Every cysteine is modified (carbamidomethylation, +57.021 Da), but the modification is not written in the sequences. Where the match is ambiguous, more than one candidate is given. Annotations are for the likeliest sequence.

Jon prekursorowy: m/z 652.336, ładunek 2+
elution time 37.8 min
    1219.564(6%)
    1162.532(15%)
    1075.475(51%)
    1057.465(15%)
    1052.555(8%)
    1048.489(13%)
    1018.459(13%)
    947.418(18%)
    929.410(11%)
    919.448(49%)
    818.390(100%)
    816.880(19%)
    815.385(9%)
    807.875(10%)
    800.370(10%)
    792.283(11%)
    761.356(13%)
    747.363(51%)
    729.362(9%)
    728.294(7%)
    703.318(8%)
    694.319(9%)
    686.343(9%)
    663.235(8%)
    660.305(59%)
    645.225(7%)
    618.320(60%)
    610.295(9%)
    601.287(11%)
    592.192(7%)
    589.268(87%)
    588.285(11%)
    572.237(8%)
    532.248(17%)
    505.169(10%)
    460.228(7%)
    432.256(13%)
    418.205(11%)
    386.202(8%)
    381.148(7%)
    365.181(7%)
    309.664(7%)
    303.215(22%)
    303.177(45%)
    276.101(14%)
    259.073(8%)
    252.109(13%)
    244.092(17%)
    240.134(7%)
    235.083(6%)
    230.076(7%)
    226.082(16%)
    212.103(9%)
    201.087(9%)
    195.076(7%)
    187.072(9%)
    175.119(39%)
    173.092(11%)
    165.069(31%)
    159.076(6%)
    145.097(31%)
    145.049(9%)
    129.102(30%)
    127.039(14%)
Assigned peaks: 1052.555 y9 | 252.109 b2 +NH | 381.148 b3 +E | 129.102 y1-H2O | 235.083 b2-NH3
Proposed sequence: NHEVVASEYKK
Conf.: low
Measured neutral mass: 1302.657 Da
Further peaks fit a co-eluting peptide: M[Oxidation]QNDSAENETAEGEEKR, 3+, precursor 651.94. Ions: 175.119 y1 | 276.101 b2 | 303.215 y2 | 432.256 y3 | 505.169 b4 | 618.320 y5 | 747.363 y6 | 792.283 b7 | 919.448 y8 | 1048.489 y9 | 1162.532 y10

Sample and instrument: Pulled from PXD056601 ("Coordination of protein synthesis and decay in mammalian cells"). Sample species: Mus musculus. Protease for the digest: trypsin. Precursors were fragmented using HCD; instrument: Orbitrap Exploris 480.